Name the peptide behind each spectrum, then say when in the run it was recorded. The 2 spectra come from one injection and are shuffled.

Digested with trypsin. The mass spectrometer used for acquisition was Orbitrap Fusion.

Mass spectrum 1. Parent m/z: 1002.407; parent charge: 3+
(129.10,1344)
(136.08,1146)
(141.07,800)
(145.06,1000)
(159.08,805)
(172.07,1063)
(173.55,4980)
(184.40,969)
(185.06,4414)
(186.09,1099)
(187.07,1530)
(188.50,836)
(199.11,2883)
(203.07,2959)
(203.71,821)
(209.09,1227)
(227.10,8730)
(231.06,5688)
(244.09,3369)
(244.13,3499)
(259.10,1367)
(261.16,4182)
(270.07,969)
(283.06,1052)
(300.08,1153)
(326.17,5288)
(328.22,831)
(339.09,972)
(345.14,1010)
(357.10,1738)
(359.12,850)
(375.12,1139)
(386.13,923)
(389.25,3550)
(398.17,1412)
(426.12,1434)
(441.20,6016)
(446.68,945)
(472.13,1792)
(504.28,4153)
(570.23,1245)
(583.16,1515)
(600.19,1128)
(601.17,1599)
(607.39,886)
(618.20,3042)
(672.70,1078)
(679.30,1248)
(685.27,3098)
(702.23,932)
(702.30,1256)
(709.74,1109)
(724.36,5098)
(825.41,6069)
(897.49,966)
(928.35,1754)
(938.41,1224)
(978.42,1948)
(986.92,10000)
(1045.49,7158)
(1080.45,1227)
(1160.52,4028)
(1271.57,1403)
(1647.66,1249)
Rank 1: DDSGNETGAGEPEVDEDQN[+0.9840]GYTGYDKNK
Match probability: 99%
Marked peaks: y2 (261.16); y3 (389.25); y4 (504.28); y6 (724.36); y7 (825.41); y9 (1045.49); y10 (1160.52); y12++ (702.30); y17++ (986.92); b2 (231.06); b4 (375.12); b6 (618.20); y1-H2O (129.10); y2-NH3 (244.13); y17-NH3++ (978.42); b3-H2O (300.08); b4-H2O (357.10); b5-NH3 (472.13); b6-H2O (600.19); b6-NH3 (601.17); a2 (203.07); TG-H2O internal (141.07); SG internal (145.06); TG internal (159.08); GN internal (172.07); GAG internal (186.09); GE internal (187.07); EP-CO internal (199.11); EP-H2O internal (209.09); EP internal (227.10); NE internal (244.09); SGN internal (259.10); PEV internal (326.17); NET internal (345.14); DQN[+0.9840] internal (359.12); PEVD internal (441.20); PEVDED internal (685.27); imm(Y) (136.08)
RT: 29.9 min

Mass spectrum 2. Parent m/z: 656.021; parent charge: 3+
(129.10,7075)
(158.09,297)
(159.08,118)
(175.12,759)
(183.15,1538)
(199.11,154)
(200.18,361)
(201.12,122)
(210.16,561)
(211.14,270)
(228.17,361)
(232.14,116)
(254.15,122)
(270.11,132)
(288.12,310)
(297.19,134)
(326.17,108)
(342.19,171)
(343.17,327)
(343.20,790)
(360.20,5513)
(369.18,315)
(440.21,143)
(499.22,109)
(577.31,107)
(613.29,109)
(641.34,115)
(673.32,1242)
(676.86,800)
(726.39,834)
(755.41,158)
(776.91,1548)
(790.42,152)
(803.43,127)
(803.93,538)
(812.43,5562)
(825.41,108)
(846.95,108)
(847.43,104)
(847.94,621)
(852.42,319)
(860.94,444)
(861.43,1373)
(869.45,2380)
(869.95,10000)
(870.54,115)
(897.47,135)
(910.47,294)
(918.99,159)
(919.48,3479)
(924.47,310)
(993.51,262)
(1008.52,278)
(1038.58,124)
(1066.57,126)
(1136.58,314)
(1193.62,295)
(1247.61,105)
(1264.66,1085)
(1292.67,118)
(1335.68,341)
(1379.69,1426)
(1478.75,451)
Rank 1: KVN[+0.9840]ATVAQQRPVPTDQGR
Match probability: 99%
Marked peaks: y1 (175.12); y2 (232.14); y3 (360.20); y6 (673.32); y8 (869.45); y10++ (577.31); y11++ (641.34); y12++ (676.86); y13++ (726.39); y14++ (776.91); y15++ (812.43); y16++ (869.95); y17++ (919.48); b2 (228.17); b3 (343.20); b15++ (803.93); y1-NH3 (158.09); y3-H2O (342.19); y3-NH3 (343.17); y8-NH3 (852.42); y9-NH3 (1008.52); y10-NH3 (1136.58); y12-NH3 (1335.68); y15-H2O++ (803.43); y16-H2O++ (860.94); y16-NH3++ (861.43); y17-H2O++ (910.47); b2-H2O (210.16); b2-NH3 (211.14); b3-NH3 (326.17); b4-NH3++ (199.11); a2 (200.18); TV internal (201.12); N[+0.9840]AT-H2O internal (270.11); N[+0.9840]AT internal (288.12); PTDQG internal (499.22)
RT: 26.1 min